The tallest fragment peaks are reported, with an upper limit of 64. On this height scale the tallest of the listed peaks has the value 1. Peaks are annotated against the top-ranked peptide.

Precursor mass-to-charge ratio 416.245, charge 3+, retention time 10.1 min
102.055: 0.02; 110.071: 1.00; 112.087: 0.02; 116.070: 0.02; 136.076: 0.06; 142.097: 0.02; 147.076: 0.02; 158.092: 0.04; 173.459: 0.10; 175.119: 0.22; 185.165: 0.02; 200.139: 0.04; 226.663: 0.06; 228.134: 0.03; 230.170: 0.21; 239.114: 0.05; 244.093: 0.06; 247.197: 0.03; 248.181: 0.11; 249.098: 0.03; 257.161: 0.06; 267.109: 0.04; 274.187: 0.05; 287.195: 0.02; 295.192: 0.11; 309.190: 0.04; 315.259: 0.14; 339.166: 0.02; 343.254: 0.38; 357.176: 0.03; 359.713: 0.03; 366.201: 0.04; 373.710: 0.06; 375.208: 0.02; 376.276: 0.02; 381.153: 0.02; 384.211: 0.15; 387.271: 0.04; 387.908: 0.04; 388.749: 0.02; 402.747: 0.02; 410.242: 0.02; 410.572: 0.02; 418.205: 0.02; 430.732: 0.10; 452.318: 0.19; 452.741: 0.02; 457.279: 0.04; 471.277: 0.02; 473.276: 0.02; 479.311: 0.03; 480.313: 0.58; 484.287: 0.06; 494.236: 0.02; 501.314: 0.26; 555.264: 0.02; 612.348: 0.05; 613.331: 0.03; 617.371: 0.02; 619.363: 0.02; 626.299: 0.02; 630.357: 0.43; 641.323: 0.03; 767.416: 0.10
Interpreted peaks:
175.12 → y1 +R
274.19 → y2 +V
387.27 → y3 +I
501.31 → y4 +N
630.36 → y5 +E
767.42 → y6 +H
384.21 → y6++
452.74 → y7++ +H
343.25 → b1 +(+229.16)-L
480.31 → b2 +H
617.37 → b3 +H
309.19 → b3++
373.71 → b4++ +E
430.73 → b5++ +N
158.09 → y1-NH3
257.16 → y2-NH3
484.29 → y4-NH3
612.35 → y5-H2O
613.33 → y5-NH3
375.21 → y6-H2O++
315.26 → a1
452.32 → a2
410.24 → prec-H2O+++
410.57 → prec-NH3+++
200.14 → int(NI-CO)
228.13 → int(NI)
239.11 → int(HE-CO)
244.09 → int(EN)
249.10 → int(HE-H2O)
267.11 → int(HE)
339.17 → int(ENI-H2O)
357.18 → int(ENI)
381.15 → int(HEN)
494.24 → int(HENI)
102.06 → Imm-E
110.07 → Imm-H
112.09 → Imm-R-NH3
230.17 → tag ion
Leading candidate: (+229.16)-LHHENIVR
How sure: near certain, 99%
Elemental formula: C52[13C]4H92N17[15N]O14
Theoretical neutral mass: 1245.7145 Da
Bond coverage: 7 of 7
Protein's organism: Homo sapiens
Precursor neutral mass: 1245.713 Da

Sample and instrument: The origin of the sample is Homo sapiens. Sample conditions: material: sperm from semen; clinical group: normal. Digestion of the proteins employed trypsin. Instrument: Orbitrap Fusion, HCD.